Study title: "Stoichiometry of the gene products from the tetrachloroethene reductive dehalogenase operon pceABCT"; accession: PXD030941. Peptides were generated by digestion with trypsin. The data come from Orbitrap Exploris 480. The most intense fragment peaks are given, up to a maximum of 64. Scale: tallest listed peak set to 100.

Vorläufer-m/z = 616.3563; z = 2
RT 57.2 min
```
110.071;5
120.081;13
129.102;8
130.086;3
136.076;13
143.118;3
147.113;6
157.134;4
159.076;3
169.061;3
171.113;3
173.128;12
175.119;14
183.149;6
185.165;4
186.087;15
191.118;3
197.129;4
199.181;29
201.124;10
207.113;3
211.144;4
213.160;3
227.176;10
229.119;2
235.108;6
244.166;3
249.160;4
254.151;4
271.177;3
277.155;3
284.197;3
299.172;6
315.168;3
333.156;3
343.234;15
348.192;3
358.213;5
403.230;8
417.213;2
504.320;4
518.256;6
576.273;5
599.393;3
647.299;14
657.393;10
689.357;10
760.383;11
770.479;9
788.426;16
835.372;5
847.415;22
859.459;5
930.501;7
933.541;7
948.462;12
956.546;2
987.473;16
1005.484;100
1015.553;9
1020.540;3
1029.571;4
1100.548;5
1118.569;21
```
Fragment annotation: 129.10 -> y1-H2O | 130.09 -> y1-NH3 | 136.08 -> immonium Y | 147.11 -> y1 | 169.06 -> b2-NH3 | 186.09 -> b2 | 271.18 -> a3 | 299.17 -> b3 | 343.23 -> y3 | 657.39 -> y7 | 770.48 -> y8 | 933.54 -> y9
Interpretation: ANIYLGTGVPVK - confident, 99%
Modified residues: none
Calculated monoisotopic mass: 1230.6972 Da
Mass error: +0.7 ppm
Bonds covered: 6 of 11
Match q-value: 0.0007
Order not fixed by the main ion series: A1-N2, G6-V9, P10-V11
Further peaks fit a co-eluting peptide: ILGTSIEDIDR/2 at m/z 616.33, with 175.12 -> y1 | 227.18 -> b2 | 284.20 -> b3 | 403.23 -> y3 | 518.26 -> y4 | 647.30 -> y5 | 760.38 -> y6 | 847.42 -> y7 | 948.46 -> y8 | 1005.48 -> y9 | 1118.57 -> y10